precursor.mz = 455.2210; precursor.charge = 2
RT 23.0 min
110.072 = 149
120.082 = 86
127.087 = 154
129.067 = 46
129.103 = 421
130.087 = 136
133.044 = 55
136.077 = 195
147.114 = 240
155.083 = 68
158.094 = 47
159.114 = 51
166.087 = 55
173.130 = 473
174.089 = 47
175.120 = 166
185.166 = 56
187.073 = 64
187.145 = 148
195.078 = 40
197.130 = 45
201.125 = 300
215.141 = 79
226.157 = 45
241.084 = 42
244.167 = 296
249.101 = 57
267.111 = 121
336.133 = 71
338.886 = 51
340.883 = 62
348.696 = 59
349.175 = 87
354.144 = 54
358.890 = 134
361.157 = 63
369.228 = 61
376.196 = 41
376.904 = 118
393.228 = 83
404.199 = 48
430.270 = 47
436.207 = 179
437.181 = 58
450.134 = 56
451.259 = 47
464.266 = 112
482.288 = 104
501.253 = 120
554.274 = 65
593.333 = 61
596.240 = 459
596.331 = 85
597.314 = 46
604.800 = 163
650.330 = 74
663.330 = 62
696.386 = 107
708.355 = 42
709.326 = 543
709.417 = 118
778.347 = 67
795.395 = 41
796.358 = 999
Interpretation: ISIC[Carbamidomethyl]SSDK [near certain]
Mods: carbamidomethylation on C4
Calculated mass: 908.4273 Da
Share of listed intensity explained: 49%
From protein: Histone deacetylase 1 (HDAC1, Q13547)
Protein positions: 405-412
Observed mass: 908.427 Da
Marked peaks:
110.072 = 149 ?
120.082 = 86 ?
127.087 = 154 ?
129.067 = 46 ?
129.103 = 421 y1-H2O
130.087 = 136 y1-NH3
133.044 = 55 immonium C(cam)
136.077 = 195 ?
147.114 = 240 y1
155.083 = 68 ?
158.094 = 47 ?
159.114 = 51 ?
166.087 = 55 ?
173.130 = 473 a2
174.089 = 47 ?
175.120 = 166 ?
185.166 = 56 ?
187.073 = 64 ?
187.145 = 148 ?
195.078 = 40 ?
197.130 = 45 ?
201.125 = 300 b2
215.141 = 79 ?
226.157 = 45 ?
241.084 = 42 ?
244.167 = 296 ?
249.101 = 57 ?
267.111 = 121 ?
336.133 = 71 ?
338.886 = 51 ?
340.883 = 62 ?
348.696 = 59 ?
349.175 = 87 y3
354.144 = 54 ?
358.890 = 134 ?
361.157 = 63 SIC[Carbamidomethyl] internal
369.228 = 61 ?
376.196 = 41 ?
376.904 = 118 ?
393.228 = 83 ?
404.199 = 48 ?
430.270 = 47 ?
436.207 = 179 y4
437.181 = 58 ?
450.134 = 56 C[Carbamidomethyl]SSD internal
451.259 = 47 ?
464.266 = 112 ?
482.288 = 104 ?
501.253 = 120 ?
554.274 = 65 ?
593.333 = 61 ?
596.240 = 459 y5
596.331 = 85 ?
597.314 = 46 ?
604.800 = 163 ?
650.330 = 74 ?
663.330 = 62 ?
696.386 = 107 ?
708.355 = 42 ?
709.326 = 543 y6
709.417 = 118 ?
778.347 = 67 y7-H2O
795.395 = 41 ?
796.358 = 999 y7

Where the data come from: The biological source of the sample is Homo sapiens. Protease: trypsin. The experiment used Orbitrap Fusion Lumos as its mass spectrometer.